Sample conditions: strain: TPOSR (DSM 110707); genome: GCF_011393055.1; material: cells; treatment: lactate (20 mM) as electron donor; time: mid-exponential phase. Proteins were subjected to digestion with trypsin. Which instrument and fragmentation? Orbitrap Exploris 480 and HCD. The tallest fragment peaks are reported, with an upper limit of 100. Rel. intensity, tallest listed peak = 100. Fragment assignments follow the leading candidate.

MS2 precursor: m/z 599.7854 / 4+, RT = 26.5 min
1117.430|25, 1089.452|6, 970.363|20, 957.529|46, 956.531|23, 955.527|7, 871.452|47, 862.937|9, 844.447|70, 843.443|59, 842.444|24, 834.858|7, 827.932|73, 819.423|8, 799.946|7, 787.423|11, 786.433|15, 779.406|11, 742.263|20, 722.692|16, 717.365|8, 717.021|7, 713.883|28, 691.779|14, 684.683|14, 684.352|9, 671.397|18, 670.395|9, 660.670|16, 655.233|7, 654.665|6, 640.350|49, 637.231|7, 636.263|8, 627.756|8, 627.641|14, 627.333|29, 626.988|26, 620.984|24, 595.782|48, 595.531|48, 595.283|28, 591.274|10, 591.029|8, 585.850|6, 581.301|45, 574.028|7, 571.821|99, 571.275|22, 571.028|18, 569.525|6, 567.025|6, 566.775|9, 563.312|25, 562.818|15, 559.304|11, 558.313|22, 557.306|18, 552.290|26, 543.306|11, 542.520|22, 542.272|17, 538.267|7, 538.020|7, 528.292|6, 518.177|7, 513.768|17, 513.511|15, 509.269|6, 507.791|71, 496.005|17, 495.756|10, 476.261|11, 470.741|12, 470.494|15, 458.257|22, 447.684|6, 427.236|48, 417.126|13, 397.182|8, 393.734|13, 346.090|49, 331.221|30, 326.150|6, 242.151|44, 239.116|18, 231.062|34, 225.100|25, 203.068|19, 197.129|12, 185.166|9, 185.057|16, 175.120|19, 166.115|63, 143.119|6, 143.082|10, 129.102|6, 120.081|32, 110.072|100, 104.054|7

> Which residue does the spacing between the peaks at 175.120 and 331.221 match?
Difference 156.101, in line with arginine (R) (residue mass 156.101).

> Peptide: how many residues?
Length: 21 residues.

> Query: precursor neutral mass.
By the relation M = (m/z − 1.00728) × 4, M is 2395.112 Da.

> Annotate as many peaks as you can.
ion	m/z
y1	175.120
y2	331.221
y2++	166.115
y7++	393.734
y8++	458.257
y9++	507.791
y10++	571.821
y11++	640.350
y11+++	427.236
y12++	713.883
y12+++	476.261
y13++	779.406
y14++	827.932
y14+++	552.290
y15++	871.452
y15+++	581.301
y16+++	626.988
y17+++	660.670
y18+++	684.352
y18++++	513.511
y19+++	722.692
y19++++	542.272
y20++++	571.028
b2	231.062
b3	346.090
b4	417.126
b5	518.177
b6	655.233
b7	742.263
b9	970.363
b10	1117.430
b12++	691.779
y4-NH3	528.292
y10-H2O++	562.818
y10-NH3++	563.312
y14-NH3++	819.423
y15-NH3++	862.937
b6-H2O	637.231
a2	203.068
prec-H2O++++	595.283
prec-NH3++++	595.531
HS internal	225.100
TH internal	239.116
GLA internal	242.151
THS internal	326.150
immonium M	104.054
immonium H	110.072
immonium F	120.081
y19++++ 13C	542.520
y20++++ 13C	571.275
prec-NH3++++ 13C	595.782
y18+++ 13C	684.683

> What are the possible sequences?
DDDATHSPMFHQVEGLAVDRR (very strong)